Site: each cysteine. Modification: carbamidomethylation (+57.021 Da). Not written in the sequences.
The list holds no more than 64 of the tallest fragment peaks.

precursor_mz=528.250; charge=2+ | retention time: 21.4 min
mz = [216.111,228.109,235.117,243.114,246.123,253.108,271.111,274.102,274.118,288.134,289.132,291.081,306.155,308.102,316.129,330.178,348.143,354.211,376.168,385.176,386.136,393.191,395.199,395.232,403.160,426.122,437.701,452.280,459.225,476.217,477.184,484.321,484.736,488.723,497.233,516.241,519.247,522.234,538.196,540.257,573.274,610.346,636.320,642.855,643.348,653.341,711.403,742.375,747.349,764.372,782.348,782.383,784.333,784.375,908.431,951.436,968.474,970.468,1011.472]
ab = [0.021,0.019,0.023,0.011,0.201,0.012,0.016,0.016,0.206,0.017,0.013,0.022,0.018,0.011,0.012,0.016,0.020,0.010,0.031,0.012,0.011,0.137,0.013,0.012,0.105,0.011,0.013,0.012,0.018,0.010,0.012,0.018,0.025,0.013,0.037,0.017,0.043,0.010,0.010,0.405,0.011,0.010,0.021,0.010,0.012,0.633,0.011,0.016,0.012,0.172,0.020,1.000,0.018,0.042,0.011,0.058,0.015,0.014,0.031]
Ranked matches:
#1 SWELFSMR | near certain
PTMs: none
Theoretical neutral mass: 1054.4906 Da
Explained intensity: 84%
Observed mass: 1054.485 Da
Order not fixed by the main ion series: M7-R8
Interpreted peaks:
mz,ion
306.16,y2 +MR
393.19,y3 +S
540.26,y4 +F
653.34,y5 +L
782.38,y6 +E
968.47,y7 +W
484.74,y7(2+)
274.12,b2 +SW
403.16,b3 +E
516.24,b4 +L
289.13,y2-NH3
376.17,y3-NH3
636.32,y5-NH3
764.37,y6-H2O
951.44,y7-NH3
476.22,y7-NH3(2+)
246.12,a2
519.25,parent-H2O(2+)
288.13,internal WE-CO
316.13,internal WE

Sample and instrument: The sample is from Saccharomyces cerevisiae. Sample conditions: strain: BY4741; material: isolated vacuoles; genotype: vps35 deletion; time: stationary phase. Protein digestion was performed with trypsin. Instrument for these spectra: timsTOF Pro.